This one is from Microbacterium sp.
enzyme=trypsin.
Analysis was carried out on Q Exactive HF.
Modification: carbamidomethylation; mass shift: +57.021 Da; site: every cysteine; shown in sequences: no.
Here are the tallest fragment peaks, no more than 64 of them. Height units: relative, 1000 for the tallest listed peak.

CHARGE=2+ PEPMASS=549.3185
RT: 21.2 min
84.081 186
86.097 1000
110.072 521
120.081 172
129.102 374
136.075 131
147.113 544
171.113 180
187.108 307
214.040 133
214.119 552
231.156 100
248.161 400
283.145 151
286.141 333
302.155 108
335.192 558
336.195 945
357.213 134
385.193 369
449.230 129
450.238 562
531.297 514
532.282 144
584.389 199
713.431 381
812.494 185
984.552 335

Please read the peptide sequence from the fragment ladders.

Taking the precursor at m/z 549.3185 with its charge of 2+, we get a neutral mass of 1096.622 Da.

In the y series, reading runs from the C-terminus and begins at water plus a proton (19.018):
y1 147.113: +128.095 = K
y? 584.389: +437.276 = a gap, not read here
y? 713.431: +129.042 = E
y? 812.494: +99.063 = V
y? 984.552: +172.058 = a mass that would fit D + G
Mass difference, last y ion to MH+: 113.08 = L/I

b series from the N-terminal end, starting value H+ (1.007):
b2 171.113: +170.106 = a mass that would fit A + V, or G + L/I
b3 286.141: +115.028 = D

Joining the ladders at b 171.113 and y 984.552: 57.03 = G

These steps get as far as LGDVE[gap 437.276]K, leaving the gaps open. L stands for leucine or isoleucine, which have the same mass.

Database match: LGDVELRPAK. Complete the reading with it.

Gap 437.276 -> LRPA (437.275)
Its calculated mass is 1096.624 Da, and the precursor gives 1096.622.

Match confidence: 99%
Annotated peaks:
147.113,y1+
584.389,y5+
713.431,y6+
357.213,y6++
812.494,y7+
984.552,y9+
171.113,b2+
286.141,b3+
129.102,y1-H2O+
84.081,immonium K-NH3
86.097,immonium L/I